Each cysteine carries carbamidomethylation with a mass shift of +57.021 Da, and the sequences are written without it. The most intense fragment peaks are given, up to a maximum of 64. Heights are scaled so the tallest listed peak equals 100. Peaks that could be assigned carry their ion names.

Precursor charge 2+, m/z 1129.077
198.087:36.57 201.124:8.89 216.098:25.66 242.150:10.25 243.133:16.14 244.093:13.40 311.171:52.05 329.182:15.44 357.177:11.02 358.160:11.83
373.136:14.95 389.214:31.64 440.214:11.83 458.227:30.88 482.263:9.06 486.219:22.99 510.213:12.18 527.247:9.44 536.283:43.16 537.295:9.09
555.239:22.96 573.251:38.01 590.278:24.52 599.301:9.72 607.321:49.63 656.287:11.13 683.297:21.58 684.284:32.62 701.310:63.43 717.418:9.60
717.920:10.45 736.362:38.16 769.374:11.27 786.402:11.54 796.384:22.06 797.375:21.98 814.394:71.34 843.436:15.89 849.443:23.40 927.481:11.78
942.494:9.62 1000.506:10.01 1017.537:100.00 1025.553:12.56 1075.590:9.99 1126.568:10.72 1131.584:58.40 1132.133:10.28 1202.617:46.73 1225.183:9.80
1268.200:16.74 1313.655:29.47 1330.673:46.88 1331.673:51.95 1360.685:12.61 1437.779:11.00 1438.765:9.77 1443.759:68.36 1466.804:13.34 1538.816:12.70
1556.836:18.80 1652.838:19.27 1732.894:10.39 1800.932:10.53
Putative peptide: no reliable match

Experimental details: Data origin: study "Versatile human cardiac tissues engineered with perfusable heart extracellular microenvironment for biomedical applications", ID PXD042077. Organism: Sus scrofa domesticus. Porcine hearts decellularized and processed to ECM hydrogel; bottom-up proteomics digestion; LC-MS/MS on Q Exactive HF. Conditions of this sample: material: decellularized heart extracellular matrix hydrogel. Proteins were cut into peptides with trypsin. Peptides were fragmented with HCD and the spectra were recorded on Q Exactive HF.